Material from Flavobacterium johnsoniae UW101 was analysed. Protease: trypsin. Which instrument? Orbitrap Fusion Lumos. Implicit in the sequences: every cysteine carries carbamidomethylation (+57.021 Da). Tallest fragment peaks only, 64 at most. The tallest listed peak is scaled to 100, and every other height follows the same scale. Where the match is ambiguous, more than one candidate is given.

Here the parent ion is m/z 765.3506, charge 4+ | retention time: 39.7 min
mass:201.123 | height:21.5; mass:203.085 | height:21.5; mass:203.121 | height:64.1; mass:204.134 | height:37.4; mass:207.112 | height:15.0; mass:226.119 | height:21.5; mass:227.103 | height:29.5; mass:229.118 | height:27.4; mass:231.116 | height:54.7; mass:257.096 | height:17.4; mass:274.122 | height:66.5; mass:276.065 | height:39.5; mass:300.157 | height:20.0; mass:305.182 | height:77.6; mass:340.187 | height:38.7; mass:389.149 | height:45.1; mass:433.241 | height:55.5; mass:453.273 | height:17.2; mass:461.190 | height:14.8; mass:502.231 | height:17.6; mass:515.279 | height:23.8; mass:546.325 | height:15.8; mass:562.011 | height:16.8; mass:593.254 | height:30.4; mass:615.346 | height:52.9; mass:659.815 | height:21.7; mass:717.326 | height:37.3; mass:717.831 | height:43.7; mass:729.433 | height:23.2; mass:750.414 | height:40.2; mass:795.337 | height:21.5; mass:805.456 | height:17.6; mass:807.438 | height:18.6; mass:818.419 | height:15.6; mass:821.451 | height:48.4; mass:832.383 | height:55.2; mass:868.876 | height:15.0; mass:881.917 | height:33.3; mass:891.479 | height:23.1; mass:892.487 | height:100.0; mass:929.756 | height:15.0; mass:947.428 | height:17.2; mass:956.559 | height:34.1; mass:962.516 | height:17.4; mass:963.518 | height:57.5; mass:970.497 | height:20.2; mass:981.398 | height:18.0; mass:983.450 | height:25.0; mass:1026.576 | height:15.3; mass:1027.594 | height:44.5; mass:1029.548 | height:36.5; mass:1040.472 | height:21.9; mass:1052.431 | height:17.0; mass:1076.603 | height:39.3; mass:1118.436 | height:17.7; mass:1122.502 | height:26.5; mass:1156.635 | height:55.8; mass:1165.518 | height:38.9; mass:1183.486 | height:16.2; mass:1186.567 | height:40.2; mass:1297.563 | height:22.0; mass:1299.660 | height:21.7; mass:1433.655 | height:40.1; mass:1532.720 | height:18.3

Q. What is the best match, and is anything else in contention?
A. ICDLADKYDAMVMVDECHAAGFIGATGK
Confidence in the match: 0.99

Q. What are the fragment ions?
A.
892.49: y10
305.18: y3
274.12: b2
203.12: MV-CO internal
433.24: y5
832.38: y16²⁺
231.12: MV internal
821.45: y9
389.15: b3
717.83: y14²⁺+i
750.41: y8
1433.66: y14
276.07: CD internal
1165.52: b10
204.13: y2
717.33: y14²⁺
1029.55: y11
881.92: y17²⁺
229.12: DL internal
515.28: y11²⁺
1040.47: y20²⁺
659.82: y13²⁺
201.12: DL-CO internal
203.09: AM internal
300.16: DLA internal
1532.72: y15
502.23: b4
947.43: y18²⁺
546.33: y6

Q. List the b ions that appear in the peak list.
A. b2, b3, b4 and b10.

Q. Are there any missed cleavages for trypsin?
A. Yes, 1; the enzyme did not cut after K7.

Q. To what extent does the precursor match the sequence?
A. Calculation gives m/z 765.3499, hence an error of +0.9 ppm.

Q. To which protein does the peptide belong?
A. 2-amino-3-ketobutyrate coenzyme A ligase (kbl, A5FM40), residues 196 to 223.